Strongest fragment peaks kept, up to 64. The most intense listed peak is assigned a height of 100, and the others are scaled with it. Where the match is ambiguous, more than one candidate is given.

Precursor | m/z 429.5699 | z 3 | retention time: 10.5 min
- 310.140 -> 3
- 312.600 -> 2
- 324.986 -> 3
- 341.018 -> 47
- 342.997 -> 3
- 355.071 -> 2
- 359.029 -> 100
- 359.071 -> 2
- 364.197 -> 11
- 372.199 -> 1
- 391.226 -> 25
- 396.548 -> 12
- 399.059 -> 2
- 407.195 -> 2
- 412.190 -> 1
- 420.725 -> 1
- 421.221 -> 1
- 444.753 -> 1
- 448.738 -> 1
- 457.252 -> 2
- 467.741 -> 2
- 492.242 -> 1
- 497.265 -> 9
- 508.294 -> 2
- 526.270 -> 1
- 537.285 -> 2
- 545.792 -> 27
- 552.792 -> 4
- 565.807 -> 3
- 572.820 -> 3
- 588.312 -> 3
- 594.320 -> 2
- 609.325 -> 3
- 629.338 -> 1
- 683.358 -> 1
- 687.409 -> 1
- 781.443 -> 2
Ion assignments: 781.443 is y7, 391.226 is y7++, 448.738 is y8++ +D, 497.265 is y9++ +P, 545.792 is y10++ +P, 364.197 is y10+++, 594.320 is y11++ +P, 396.548 is y11+++, 310.140 is internal-PPD, 407.195 is internal-PPPD
Suggested sequence: VPPPDPAQRPGR (prob. 90%)
Calculated mass: 1285.6891 Da | Share of listed intensity explained: 32% | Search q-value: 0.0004 | Protein match: DnaJ domain protein (MXAN_0645, Q1DEL0) | Neutral mass: 1285.688 Da

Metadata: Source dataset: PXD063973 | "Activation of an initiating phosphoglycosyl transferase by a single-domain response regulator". Taxon: Myxococcus xanthus DK 1622. Recorded for this sample: strain: DK1622 background; material: cells. Proteolysis: trypsin. Spectra were acquired by HCD fragmentation; the instrument was Orbitrap Exploris 480.